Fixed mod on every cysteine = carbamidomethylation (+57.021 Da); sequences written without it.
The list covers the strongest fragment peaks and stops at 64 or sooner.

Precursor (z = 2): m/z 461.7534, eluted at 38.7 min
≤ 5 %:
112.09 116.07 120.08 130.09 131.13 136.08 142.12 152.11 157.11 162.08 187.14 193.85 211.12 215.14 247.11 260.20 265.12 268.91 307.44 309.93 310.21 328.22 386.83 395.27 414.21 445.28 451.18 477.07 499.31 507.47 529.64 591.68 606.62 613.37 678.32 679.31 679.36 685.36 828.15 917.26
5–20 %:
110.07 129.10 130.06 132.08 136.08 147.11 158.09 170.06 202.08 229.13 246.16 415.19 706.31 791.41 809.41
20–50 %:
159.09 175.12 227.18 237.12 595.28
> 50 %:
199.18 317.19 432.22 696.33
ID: LLTYN(deam)AAR (confident, 99%)
Chemical formula: C41H67N11O13 | Calculated monoisotopic mass: 921.4920 Da | Precursor error: +0.3 ppm | Matched intensity: 78% | Backbone bonds with an ion: 7 of 7 | Protein match: Short/branched chain specific acyl-CoA dehydrogenase, mitochondrial (ACADSB, P45954) | Position in protein: 348-355 | Taxon: Homo sapiens
Matched peaks: 199.18 a2 | 317.19 y3 | 432.22 y4 | 696.33 y6 | 595.28 y5 | 175.12 y1 | 227.18 b2 | 237.12 internal-TY-28 | 809.41 y7 | 136.08 imm. Y | 415.19 y4-17 | 229.13 y2-17 | 791.41 y7-18 | 246.16 y2 | 158.09 y1-17 | 310.21 b3-18 | 328.22 b3 | 215.14 internal-LT | 187.14 internal-LT-28 | 414.21 y4-18 | 265.12 internal-TY | 678.32 y6-18 | 451.18 internal-TYN(deam)A | 112.09 imm. R-17 | 679.31 y6-17 | 247.11 internal-TY-18 | 157.11 y1-18

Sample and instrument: Sample from Homo sapiens. Conditions of this sample: clinical group: histologically normal; time: adult; material: liver; extract: basic reversed-phase peptide fractionation; method: basic reversed-phase fractionation, LTQ Orbitrap Elite; fraction: 11. Proteolysis: trypsin. Fragmentation type: HCD.